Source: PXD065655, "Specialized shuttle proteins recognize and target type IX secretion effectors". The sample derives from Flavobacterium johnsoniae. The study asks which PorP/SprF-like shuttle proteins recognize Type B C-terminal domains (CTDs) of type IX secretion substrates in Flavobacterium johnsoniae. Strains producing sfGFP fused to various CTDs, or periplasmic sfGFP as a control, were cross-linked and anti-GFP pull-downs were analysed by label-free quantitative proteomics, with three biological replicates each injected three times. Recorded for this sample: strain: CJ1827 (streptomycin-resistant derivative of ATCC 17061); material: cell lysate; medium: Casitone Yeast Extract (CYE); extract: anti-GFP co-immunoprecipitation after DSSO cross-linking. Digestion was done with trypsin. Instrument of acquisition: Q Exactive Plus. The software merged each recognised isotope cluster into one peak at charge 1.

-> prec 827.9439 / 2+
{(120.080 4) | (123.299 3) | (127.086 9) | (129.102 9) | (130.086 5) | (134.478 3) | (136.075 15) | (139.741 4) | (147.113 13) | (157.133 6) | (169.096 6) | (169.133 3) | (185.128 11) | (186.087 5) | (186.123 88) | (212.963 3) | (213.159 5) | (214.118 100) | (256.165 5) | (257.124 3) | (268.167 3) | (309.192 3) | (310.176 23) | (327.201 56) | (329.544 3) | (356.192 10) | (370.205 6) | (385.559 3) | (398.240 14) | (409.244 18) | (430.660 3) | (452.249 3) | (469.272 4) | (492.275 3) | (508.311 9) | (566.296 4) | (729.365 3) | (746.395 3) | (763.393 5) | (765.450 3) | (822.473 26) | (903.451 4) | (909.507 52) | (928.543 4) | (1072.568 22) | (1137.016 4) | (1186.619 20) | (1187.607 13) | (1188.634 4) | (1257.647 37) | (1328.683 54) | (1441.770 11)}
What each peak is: 214.12 b2+; 186.12 a2+; 327.20 b3+; 1328.68 y13+; 909.51 y9+; 1257.65 y12+; 822.47 y8+; 310.18 y2+; 1072.57 y10+; 1186.62 y11+; 409.24 y3+; 136.08 imm(Y); 398.24 b4+; 147.11 y1+; 1441.77 y14+; 185.13 int. IA; 508.31 y4+; 129.10 y1-H2O+; 157.13 int. IA-CO; 186.09 int. AN; 130.09 y1-NH3+; 213.16 int. VI; 256.17 int. IAA; 566.30 b6-NH3+; 469.27 b5+; 765.45 y7+; 257.12 int. AAN; 729.37 b7-NH3+; 309.19 b3-H2O+; 452.25 b5-NH3+
First choice: NVIAANYSGGSIVVYK
Chance of being right: 99%
Other contenders: n/a
Elemental formula: C75H119N19O23; Monoisotopic mass: 1653.8726 Da; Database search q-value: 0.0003; Source protein: 6-phosphogluconolactonase (SAMN05444388_105195, A0A1M5P155); Position in protein: 121-136; Stretches of unproven order: N1-V2, G10-I12